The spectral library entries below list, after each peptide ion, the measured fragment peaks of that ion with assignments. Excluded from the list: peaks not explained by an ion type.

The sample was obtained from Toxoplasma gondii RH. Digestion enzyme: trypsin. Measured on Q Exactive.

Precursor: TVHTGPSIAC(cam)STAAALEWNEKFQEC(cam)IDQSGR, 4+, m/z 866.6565
240.135 = 214 <int(EK-H2O)>
244.094 = 188 <int(NE)>
258.146 = 692 <int(EK)>
319.173 = 302 <y3>
338.183 = 348 <b3>
447.231 = 1000 <y4>
562.254 = 695 <y5>
575.293 = 187 <b6-H2O>
633.301 = 188 <b13-H2O^2>
662.324 = 248 <b7-H2O>
675.345 = 445 <y6>
680.335 = 279 <b7>
684.321 = 207 <y11^2>
775.414 = 448 <b8-H2O>
793.423 = 403 <b8>
805.864 = 220 <y13^2>
835.376 = 790 <y7>
846.443 = 191 <b9-H2O>
864.459 = 687 <b9>
898.909 = 526 <y14^2>
954.423 = 201 <y15-H2O^2>
963.440 = 368 <y15^2>
964.417 = 724 <y8>
1019.961 = 224 <y16^2>
1024.472 = 253 <b10>
1055.476 = 421 <y17^2>
1075.460 = 216 <y9-NH3>
1091.022 = 411 <y18^2>
1092.482 = 696 <y9>
1126.531 = 261 <y19^2>
1239.546 = 999 <y10>
1367.639 = 438 <y11>
1425.654 = 160 <b15>
1496.673 = 262 <y12>
1610.703 = 202 <y13>
1796.783 = 161 <y14>
How sure: 99%

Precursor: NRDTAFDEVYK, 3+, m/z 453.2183
102.055 = 36 <immonium E>
120.081 = 1000 <immonium F>
129.102 = 219 <y1-H2O>
130.087 = 97 <y1-NH3>
136.076 = 190 <immonium Y>
147.113 = 188 <y1>
201.123 = 37 <int(EV-CO)>
229.120 = 23 <int(EV)>
235.110 = 68 <b4-H2O^2>
245.077 = 148 <int(DE)>
254.125 = 37 <b2-NH3>
263.103 = 86 <int(FD)>
271.152 = 36 <b2>
292.167 = 29 <y2-H2O>
310.177 = 265 <y2>
344.145 = 93 <int(DEV)>
386.178 = 77 <b3>
392.144 = 94 <int(FDE)>
409.246 = 65 <y3>
459.231 = 93 <a4>
469.216 = 131 <b4-H2O>
487.227 = 267 <b4>
491.216 = 21 <int(FDEV)>
520.279 = 35 <y4-H2O>
530.269 = 180 <a5>
538.289 = 74 <y4>
540.255 = 22 <b5-H2O>
558.264 = 293 <b5>
653.314 = 172 <y5>
800.381 = 83 <y6>
How sure: 99%